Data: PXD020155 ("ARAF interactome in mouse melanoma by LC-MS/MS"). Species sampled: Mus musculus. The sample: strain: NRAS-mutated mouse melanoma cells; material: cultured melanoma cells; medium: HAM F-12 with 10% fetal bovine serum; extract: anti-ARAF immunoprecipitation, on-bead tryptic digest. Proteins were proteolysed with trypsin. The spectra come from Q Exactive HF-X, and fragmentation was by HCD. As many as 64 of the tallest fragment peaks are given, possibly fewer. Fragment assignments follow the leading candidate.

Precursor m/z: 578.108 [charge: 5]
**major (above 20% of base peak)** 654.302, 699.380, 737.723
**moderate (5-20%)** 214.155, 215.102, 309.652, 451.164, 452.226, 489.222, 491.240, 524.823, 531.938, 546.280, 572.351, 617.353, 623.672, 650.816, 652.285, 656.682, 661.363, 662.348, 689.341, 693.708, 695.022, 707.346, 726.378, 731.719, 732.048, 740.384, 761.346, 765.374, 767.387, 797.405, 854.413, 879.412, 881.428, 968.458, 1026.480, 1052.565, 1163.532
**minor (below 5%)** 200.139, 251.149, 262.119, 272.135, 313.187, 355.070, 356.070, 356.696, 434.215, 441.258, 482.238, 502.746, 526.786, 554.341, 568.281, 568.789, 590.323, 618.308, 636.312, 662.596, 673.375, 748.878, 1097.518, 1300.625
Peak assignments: 214.155: a2, 434.215: y10^3+, 531.938: y13^3+, 617.353: y4, 650.816: y10^2+, 748.878: y12^2+, 797.405: y13^2+, 1300.625: y10
Likeliest peptide: QIPGRQGPFPSKPPVPDNDEIWKQR (prob. 60%)